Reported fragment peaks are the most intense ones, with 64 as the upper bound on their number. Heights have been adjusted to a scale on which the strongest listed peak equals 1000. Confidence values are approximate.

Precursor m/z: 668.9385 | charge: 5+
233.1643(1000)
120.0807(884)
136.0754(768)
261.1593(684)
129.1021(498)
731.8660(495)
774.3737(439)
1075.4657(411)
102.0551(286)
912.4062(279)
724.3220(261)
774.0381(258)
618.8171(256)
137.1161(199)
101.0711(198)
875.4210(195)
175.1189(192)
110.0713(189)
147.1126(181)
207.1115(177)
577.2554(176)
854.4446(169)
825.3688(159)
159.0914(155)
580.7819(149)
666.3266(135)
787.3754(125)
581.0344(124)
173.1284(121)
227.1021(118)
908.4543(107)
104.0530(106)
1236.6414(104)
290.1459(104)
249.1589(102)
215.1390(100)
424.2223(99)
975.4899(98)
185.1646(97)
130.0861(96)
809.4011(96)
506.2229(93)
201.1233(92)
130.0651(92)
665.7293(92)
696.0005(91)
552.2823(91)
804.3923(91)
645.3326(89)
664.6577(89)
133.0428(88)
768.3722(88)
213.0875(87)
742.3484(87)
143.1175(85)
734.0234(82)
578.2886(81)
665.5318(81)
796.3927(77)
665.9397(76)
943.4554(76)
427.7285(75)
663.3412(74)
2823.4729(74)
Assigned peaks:
147.11  y1+
645.33  y11++
578.29  y14+++
696.00  y17+++
774.04  y19+++
908.45  b7+
129.10  y1-H2O+
130.09  y1-NH3+
731.87  b12-NH3++
796.39  b13-NH3++
665.53  precursor-NH3^5
101.07  immonium Q
102.06  immonium E
110.07  immonium H
120.08  immonium F
159.09  immonium W
665.73  precursor-NH3^5 iso1
774.37  y19+++ iso1
ID: KFFQEEVIPHHSEWEKAGEVSREVWEK, toss-up, 60%; or none of these, toss-up, 40%
Neutral mass: 3339.656 Da

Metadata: Species sampled: Homo sapiens. Experimental condition: material: prostate tissue (FFPE radical prostatectomy); extract: whole cell protein extract, SAX fractionated; method: Super-SILAC spike-in reference, Q Exactive. Peptides were generated by digestion with trypsin. How were the ions fragmented? By HCD.